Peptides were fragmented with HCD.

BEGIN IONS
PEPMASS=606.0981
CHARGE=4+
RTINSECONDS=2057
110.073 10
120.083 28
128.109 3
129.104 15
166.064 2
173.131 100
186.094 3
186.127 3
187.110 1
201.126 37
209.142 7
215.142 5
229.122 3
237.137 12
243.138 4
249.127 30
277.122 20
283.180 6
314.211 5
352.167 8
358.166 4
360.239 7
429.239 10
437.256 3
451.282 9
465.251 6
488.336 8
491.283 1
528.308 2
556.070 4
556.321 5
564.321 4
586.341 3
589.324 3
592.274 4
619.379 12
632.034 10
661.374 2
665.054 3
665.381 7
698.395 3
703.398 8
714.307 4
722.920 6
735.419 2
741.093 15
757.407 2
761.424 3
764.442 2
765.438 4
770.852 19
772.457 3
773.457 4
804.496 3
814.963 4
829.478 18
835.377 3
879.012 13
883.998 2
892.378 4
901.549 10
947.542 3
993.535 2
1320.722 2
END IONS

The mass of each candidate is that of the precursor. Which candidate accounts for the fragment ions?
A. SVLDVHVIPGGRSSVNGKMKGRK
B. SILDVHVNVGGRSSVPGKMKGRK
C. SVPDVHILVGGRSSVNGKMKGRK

Answer: B

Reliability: 99%
Peak labels: 173.131 a_2, 201.126 b_2, 829.478 y_16 2+, 129.104 y_1-H2O, 741.093 y_21 3+, 879.012 y_17 2+, 619.379 y_5, 237.137 int(VH), 110.073 H immonium, 901.549 y_8, 429.239 b_4, 632.034 y_18 3+, 451.282 y_8 2+, 488.336 y_4, 703.398 y_20 3+, 352.167 int(DVH), 209.142 int(VH-CO), 360.239 y_3, 465.251 int(LDVH), 722.920 y_14 2+, 283.180 int(PGK), 556.321 y_21 4+ iso1, 314.211 b_3, 556.070 y_21 4+, 229.122 int(LD), 665.054 y_19 3+, 804.496 y_7, 772.457 y_15 2+, 186.127 int(GK), 947.542 y_18 2+, 586.341 y_17 3+, 764.442 b_7, 528.308 b_5, 187.110 int(SV)